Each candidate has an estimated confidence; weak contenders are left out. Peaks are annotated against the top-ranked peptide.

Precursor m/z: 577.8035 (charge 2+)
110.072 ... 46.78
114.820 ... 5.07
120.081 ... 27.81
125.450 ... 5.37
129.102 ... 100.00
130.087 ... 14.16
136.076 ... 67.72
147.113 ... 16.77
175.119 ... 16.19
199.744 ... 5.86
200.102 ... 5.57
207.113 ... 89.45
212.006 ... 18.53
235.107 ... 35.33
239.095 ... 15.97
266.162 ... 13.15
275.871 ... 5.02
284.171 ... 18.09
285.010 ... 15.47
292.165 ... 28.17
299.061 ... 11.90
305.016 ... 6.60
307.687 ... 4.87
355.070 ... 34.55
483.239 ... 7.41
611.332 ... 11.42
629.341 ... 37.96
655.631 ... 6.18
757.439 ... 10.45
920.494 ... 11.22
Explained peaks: {"y1": 147.113, "y2": 284.171, "y5": 629.341, "y6": 757.439, "y7": 920.494, "b2": 235.107, "y1-H2O": 129.102, "y1-NH3": 130.087, "y2-H2O": 266.162, "y5-H2O": 611.332, "a2": 207.113, "internal YK": 292.165, "imm. H": 110.072, "imm. F": 120.081, "imm. Y": 136.076}
Leading candidate: SFYKPTFHK
Assignment confidence: confident
Modified residues: none
Precursor error: +0.4 ppm
Intensity explained: 76%
Bond coverage: 5 of 8
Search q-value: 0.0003
Source protein: 3'-5' exoribonuclease YhaM (yhaM, O07521)
Species: Bacillus subtilis
Observed mass: 1153.592 Da
Order not fixed by the main ion series: S1-F2, P5-F7

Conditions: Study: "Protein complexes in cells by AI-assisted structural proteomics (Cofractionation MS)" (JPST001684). The sample was sourced from Bacillus subtilis subsp. subtilis str. 168. Sample details: strain: 168. Protein cleavage by trypsin. The instrument was Q Exactive.